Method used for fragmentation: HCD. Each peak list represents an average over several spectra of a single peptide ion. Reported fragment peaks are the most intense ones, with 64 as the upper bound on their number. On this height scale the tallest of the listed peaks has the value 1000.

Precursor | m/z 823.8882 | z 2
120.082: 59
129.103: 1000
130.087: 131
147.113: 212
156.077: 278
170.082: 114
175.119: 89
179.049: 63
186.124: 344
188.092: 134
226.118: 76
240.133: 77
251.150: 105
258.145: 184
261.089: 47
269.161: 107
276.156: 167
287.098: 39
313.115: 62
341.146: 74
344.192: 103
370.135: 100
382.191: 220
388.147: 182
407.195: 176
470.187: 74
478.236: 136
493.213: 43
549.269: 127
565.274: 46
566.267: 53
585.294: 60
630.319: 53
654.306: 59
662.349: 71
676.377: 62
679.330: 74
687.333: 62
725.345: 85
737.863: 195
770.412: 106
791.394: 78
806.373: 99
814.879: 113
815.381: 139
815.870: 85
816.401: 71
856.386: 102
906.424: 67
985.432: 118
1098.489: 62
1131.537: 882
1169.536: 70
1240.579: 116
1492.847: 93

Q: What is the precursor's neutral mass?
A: 1645.762 Da, calculated as (m/z − 1.00728) × 2.

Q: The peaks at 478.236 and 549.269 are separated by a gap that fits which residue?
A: The peaks are 71.033 apart, matching alanine (A) with residue mass 71.037.

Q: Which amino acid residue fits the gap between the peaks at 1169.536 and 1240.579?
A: That is a gap of 71.043, so it matches alanine (A) (residue mass 71.037).

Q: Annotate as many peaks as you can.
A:
m/z 147.11: y1
m/z 276.16: y2
m/z 407.20: y3
m/z 478.24: y4
m/z 549.27: y5
m/z 662.35: y6
m/z 791.39: y7
m/z 906.42: y8
m/z 1131.54: y10
m/z 566.27: y10²⁺
m/z 630.32: y11²⁺
m/z 687.33: y13²⁺
m/z 737.86: y14²⁺
m/z 388.15: b5
m/z 856.39: b9
m/z 985.43: b10
m/z 493.21: b10²⁺
m/z 1098.49: b11
m/z 1169.54: b12
m/z 1240.58: b13
m/z 129.10: y1-H2O
m/z 130.09: y1-NH3
m/z 258.15: y2-H2O
m/z 313.12: b4-H2O
m/z 370.14: b5-H2O
m/z 814.88: precursor-H2O²⁺
m/z 815.38: precursor-NH3²⁺
m/z 186.12: int(GK)
m/z 226.12: int(PQ)
m/z 261.09: int(ME)
m/z 341.15: int(PQD)
m/z 344.19: int(TGGK)
m/z 470.19: int(PQDE)
m/z 654.31: int(PQDELA)
m/z 815.87: precursor-NH3²⁺+i

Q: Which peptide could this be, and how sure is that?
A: GDTGGKPQDELAAMEK [very strong, 99%]